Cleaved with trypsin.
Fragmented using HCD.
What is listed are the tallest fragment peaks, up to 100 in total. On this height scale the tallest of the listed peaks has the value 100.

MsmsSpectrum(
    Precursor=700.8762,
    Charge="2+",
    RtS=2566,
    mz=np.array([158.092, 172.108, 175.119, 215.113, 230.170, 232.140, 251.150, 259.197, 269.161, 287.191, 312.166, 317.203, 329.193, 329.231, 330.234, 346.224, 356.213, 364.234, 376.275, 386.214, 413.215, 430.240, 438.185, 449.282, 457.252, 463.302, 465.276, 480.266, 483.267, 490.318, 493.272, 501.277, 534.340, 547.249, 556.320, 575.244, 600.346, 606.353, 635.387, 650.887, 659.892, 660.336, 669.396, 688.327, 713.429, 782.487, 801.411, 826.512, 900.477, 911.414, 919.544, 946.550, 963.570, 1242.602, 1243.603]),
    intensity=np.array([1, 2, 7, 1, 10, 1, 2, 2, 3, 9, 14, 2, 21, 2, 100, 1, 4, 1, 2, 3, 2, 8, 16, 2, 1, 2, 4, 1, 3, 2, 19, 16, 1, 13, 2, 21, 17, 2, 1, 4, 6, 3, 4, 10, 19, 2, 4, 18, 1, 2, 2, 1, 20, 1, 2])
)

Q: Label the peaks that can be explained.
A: 175.12: y1; 232.14: y2; 329.19: y3; 430.24: y4; 501.28: y5; 600.35: y6; 713.43: y7; 826.51: y8; 963.57: y9; 287.19: b1; 438.19: b2; 575.24: b3; 688.33: b4; 801.41: b5; 900.48: b6; 158.09: y1-NH3; 215.11: y2-NH3; 312.17: y3-NH3; 413.22: y4-NH3; 483.27: y5-H2O; 946.55: y9-NH3; 259.20: a1; 547.25: a3; 660.34: a4; 251.15: internal HL; 364.23: internal HLL; 463.30: internal HLLV; 230.17: cleaved tag

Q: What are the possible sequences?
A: (tmt)-GC(triox)HLLVATPGR, high, 90%